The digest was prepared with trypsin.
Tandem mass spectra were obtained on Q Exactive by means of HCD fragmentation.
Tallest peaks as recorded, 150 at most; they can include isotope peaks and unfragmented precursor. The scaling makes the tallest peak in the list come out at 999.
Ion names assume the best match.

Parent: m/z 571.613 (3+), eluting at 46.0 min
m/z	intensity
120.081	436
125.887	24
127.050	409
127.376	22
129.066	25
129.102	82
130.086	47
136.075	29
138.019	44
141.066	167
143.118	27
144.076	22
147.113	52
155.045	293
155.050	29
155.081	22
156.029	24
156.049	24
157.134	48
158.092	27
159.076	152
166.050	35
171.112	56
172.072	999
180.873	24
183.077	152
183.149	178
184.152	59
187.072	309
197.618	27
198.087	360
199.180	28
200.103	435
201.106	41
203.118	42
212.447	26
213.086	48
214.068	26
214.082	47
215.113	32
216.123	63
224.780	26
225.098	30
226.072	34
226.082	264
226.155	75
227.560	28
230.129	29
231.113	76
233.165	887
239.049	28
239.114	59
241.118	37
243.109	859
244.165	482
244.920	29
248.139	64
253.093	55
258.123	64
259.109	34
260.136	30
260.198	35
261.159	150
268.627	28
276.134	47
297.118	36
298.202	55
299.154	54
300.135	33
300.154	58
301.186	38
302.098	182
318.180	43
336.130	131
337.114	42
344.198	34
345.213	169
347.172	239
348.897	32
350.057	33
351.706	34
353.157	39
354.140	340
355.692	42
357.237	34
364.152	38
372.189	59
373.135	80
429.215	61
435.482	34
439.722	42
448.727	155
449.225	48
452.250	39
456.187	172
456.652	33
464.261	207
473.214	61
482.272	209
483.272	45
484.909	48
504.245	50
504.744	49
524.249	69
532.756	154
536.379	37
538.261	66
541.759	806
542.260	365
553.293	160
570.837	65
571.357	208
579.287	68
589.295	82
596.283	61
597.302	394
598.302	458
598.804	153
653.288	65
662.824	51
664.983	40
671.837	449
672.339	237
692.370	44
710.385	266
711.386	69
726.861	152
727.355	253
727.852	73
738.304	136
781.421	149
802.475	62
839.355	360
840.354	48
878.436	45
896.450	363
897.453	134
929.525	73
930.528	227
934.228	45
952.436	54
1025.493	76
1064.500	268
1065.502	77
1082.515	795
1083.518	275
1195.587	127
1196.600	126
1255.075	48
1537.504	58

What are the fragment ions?
147.11 is y1 +K; 244.17 is y2 +P; 345.21 is y3 +T; 482.27 is y4 +H; 597.30 is y5 +D; 299.15 is y5²⁺; 710.39 is y6 +I; 355.69 is y6²⁺; 781.42 is y7 +A; 896.45 is y8 +D; 448.73 is y8²⁺; 1025.49 is y9 +E; 1082.52 is y10 +G; 541.76 is y10²⁺; 1195.59 is y11 +I; 598.30 is y11²⁺; 671.84 is y12²⁺ +F; 172.07 is b2 +GN; 243.11 is b3 +A; 129.10 is y1-H2O; 130.09 is y1-NH3; 226.16 is y2-H2O; 464.26 is y4-H2O; 579.29 is y5-H2O; 692.37 is y6-H2O; 878.44 is y8-H2O; 439.72 is y8-H2O²⁺; 504.25 is y9-H2O²⁺; 1064.50 is y10-H2O; 532.76 is y10-H2O²⁺; 589.30 is y11-H2O²⁺; 662.82 is y12-H2O²⁺; 726.86 is y13-H2O²⁺; 727.36 is y13-NH3²⁺; 155.05 is b2-NH3; 225.10 is b3-H2O; 226.08 is b3-NH3; 353.16 is b4-H2O; 354.14 is b4-NH3; 144.08 is a2; 215.11 is a3; 143.12 is internal IG-CO; 159.08 is internal GE-CO; 171.11 is internal IG; 187.07 is internal GE; 200.10 is internal AQ; 233.17 is internal FI-CO; 239.11 is internal HT; 248.14 is internal QF-CO; 253.09 is internal DH; 261.16 is internal FI; 276.13 is internal QF; 300.15 is internal IGE; 302.10 is internal GED; 318.18 is internal FIG; 347.17 is internal AQF; 373.14 is internal GEDA; 120.08 is imm. F; 201.11 is internal AQ M+1; 449.23 is y8²⁺ M+1; 483.27 is y4 M+1; 504.74 is y9-H2O²⁺ M+1; 542.26 is y10²⁺ M+1; 598.80 is y11²⁺ M+1; 672.34 is y12²⁺ M+1; 711.39 is y6 M+1; 727.85 is y13-NH3²⁺ M+1; 897.45 is y8 M+1; 1065.50 is y10-H2O M+1; 1083.52 is y10 M+1; 1196.60 is y11 M+1

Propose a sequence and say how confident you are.
* GNAQFIGEDAIDHTPK (very strong)

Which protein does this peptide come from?
DUF4139 domain-containing protein (THSYN_13685, A0A2K8UI16), residues 344 to 359.